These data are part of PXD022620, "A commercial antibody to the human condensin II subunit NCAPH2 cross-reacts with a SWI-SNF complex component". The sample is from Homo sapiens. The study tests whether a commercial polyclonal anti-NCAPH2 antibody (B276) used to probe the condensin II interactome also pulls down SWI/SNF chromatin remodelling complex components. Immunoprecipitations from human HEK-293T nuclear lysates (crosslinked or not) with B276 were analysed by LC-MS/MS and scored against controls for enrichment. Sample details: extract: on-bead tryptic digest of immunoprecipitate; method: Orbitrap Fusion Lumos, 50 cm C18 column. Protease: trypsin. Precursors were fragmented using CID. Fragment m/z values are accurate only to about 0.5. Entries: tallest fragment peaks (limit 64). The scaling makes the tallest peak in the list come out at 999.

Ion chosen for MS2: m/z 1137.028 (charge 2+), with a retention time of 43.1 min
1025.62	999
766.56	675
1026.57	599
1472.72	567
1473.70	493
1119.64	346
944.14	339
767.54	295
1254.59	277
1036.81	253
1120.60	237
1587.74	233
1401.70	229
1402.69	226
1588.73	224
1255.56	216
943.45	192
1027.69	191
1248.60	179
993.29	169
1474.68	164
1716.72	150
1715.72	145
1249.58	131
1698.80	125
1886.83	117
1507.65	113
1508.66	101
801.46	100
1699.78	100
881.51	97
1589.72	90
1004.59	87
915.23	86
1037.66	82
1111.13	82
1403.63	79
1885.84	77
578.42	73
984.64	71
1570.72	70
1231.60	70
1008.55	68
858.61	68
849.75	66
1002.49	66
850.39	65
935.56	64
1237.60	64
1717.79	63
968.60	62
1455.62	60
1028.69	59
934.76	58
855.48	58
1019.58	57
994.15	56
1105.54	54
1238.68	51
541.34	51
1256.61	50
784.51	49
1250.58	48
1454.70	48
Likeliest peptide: SNSVGIQDAFNDGSDSTFQKR 0.99
Modified residues: none
Molecular formula: C94H145N29O37
Cleavages seen: 14 of 20
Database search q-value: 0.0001
Source protein: AT-rich interactive domain-containing protein 1A (ARID1A, O14497)
Protein positions: 1182-1202
Organism: Homo sapiens
Stretches of unproven order: S1-N2, N11-D12, S16-T17, F18-R21
What each peak is: y4 = 578.42 | y6 = 766.56 | y7 = 881.51 | y8 = 968.60 | y9 = 1025.62 | y11 = 1254.59 | y12 = 1401.70 | y13 = 1472.72 | y14 = 1587.74 | y15 = 1715.72 | y15²⁺ = 858.61 | y16²⁺ = 915.23 | y17 = 1885.84 | y17²⁺ = 943.45 | y18²⁺ = 993.29 | y19²⁺ = 1036.81 | b8 = 801.46 | b10 = 1019.58 | b12 = 1248.60 | b15 = 1507.65 | y9-NH3 = 1008.55 | y11-NH3 = 1237.60 | y13-H2O = 1454.70 | y13-NH3 = 1455.62 | y14-NH3 = 1570.72 | y15-NH3 = 1698.80 | b6-NH3 = 541.34 | b8-NH3 = 784.51 | b9-NH3 = 855.48 | b10-NH3 = 1002.49 | b12-NH3 = 1231.60 | a11 = 1105.54 | y6 13C = 767.54 | y9 13C = 1026.57 | y11-NH3 13C = 1238.68 | b12 13C = 1249.58 | y11 13C = 1255.56 | y12 13C = 1402.69 | y13 13C = 1473.70 | b15 13C = 1508.66 | y14 13C = 1588.73 | y15-NH3 13C = 1699.78 | y15 13C = 1716.72